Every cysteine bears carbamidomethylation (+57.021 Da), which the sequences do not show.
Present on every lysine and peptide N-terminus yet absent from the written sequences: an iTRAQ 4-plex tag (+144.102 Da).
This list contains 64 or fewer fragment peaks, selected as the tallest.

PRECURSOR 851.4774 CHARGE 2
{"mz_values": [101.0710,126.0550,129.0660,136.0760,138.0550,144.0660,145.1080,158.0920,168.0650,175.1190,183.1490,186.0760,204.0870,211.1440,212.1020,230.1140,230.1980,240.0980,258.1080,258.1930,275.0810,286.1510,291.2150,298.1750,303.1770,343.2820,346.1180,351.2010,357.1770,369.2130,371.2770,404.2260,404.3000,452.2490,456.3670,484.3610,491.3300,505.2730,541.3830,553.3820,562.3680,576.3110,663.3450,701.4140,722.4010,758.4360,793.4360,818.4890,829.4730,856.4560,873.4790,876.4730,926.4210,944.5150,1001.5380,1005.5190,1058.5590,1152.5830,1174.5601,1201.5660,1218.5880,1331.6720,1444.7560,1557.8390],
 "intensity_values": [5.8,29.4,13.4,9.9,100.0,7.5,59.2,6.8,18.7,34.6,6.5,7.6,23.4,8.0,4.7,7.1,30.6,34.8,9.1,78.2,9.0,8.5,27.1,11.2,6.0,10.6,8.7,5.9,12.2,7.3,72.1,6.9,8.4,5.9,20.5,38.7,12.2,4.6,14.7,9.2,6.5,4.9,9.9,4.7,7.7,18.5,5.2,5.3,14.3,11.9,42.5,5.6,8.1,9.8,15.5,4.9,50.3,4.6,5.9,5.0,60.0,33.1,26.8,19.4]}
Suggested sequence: LLLCGGAPLSATTQR
Confidence: 0.99
Lower-ranked matches: none found
Modifications: only the fixed ones
Intensity explained: 65%
Protein match: Fatty acid CoA ligase Acsl3 (Acsl3, Q9CZW4)
Residues: 447-461
Protein's organism: Mus musculus
Labelled peaks: 101.0710 Q immonium; 129.0660 int(GA); 145.1080 tag ion; 158.0920 y1-NH3; 175.1190 y1; 183.1490 int(PL-CO); 211.1440 int(PL); 212.1020 int(TQ-H2O); 230.1140 int(TQ); 230.1980 a1; 258.1930 b1; 275.0810 int(CGG); 286.1510 y2-NH3; 298.1750 int(PLS); 303.1770 y2; 343.2820 a2; 346.1180 int(CGGA); 369.2130 int(APLS); 371.2770 b2; 404.2260 y3; 456.3670 a3; 484.3610 b3; 505.2730 y4; 576.3110 y5; 663.3450 y6; 701.4140 b5; 758.4360 b6; 829.4730 b7; 856.4560 y8-NH3; 873.4790 y8; 944.5150 y9; 1001.5380 y10; 1058.5590 y11; 1201.5660 y12-NH3; 1218.5880 y12; 1331.6720 y13; 1444.7560 y14

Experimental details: Derived from Mus musculus. Sample details: material: sperm; itraq mix: Cmtm4 knockout and wild type. Protease: trypsin. The mass spectrometer was Q Exactive.